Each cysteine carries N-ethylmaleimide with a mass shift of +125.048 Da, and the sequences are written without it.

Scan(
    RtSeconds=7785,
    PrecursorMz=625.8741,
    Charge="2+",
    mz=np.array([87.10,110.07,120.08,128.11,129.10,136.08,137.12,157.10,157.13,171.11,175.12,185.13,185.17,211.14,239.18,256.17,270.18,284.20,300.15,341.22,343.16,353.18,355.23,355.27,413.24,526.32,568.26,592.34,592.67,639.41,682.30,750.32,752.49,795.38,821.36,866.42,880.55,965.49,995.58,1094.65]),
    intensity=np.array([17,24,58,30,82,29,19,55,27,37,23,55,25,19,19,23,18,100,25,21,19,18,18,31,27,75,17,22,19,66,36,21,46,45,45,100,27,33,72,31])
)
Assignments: 185.13 y1 +R[+10.0083]; 300.15 y2 +D; 413.24 y3 +L; 526.32 y4 +L; 639.41 y5 +I; 752.49 y6 +L; 880.55 y7 +Q; 995.58 y8 +D; 1094.65 y9 +V; 157.10 b2 +GV; 256.17 b3 +V; 353.18 b4-H2O; 129.10 a2; 343.16 int VDQ; 355.23 int QLI
Best hit: GVVDQLILLDR[+10.0083]
P(correct): 99%
Chemical formula: C49[13C]6H97N11[15N]4O17
Precursor error: +5.3 ppm
Matched intensity: 43%
Bonds covered: 9 of 10
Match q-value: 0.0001
Neutral mass: 1249.734 Da

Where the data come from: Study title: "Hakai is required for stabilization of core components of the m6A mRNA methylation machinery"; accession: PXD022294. The sample comes from Drosophila melanogaster. Recorded for this sample: strain: S2R+; material: cells; silac mix: Hakai knockdown (heavy) vs lacZ control knockdown (light), forward. Digestion enzyme: trypsin. Acquisition: HCD on Q Exactive Plus.